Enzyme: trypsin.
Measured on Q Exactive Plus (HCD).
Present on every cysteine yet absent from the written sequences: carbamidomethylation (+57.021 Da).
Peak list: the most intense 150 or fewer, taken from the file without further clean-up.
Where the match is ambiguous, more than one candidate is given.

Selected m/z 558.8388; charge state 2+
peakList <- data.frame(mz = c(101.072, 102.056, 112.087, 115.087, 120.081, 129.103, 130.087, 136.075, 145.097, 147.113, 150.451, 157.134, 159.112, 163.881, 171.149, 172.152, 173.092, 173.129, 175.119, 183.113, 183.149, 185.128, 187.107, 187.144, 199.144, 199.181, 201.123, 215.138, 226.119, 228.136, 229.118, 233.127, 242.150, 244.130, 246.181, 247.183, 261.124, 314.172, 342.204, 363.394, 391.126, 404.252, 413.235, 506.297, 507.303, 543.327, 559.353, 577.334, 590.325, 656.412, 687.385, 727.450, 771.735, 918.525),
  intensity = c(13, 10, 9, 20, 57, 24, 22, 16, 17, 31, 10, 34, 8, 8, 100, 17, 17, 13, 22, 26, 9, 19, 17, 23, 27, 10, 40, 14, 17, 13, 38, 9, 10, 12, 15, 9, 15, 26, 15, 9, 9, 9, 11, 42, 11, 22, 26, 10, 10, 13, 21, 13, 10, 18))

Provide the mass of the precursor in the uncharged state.
1115.663 Da, obtained as 2 × (m/z − 1.00728).

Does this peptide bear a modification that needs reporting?
None to report.

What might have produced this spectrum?
VVDLIAPYVK [near certain, 99%]

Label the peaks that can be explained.
129.103 y1-18; 130.087 y1-17; 136.075 immonium Y; 147.113 y1; 171.149 a2; 172.152 a2 M+1; 199.144 b2; 246.181 y2; 314.172 b3; 342.204 int. DLI; 413.235 int. DLIA; 506.297 y4; 507.303 y4 M+1; 577.334 y5; 918.525 y8

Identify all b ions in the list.
b2 and b3.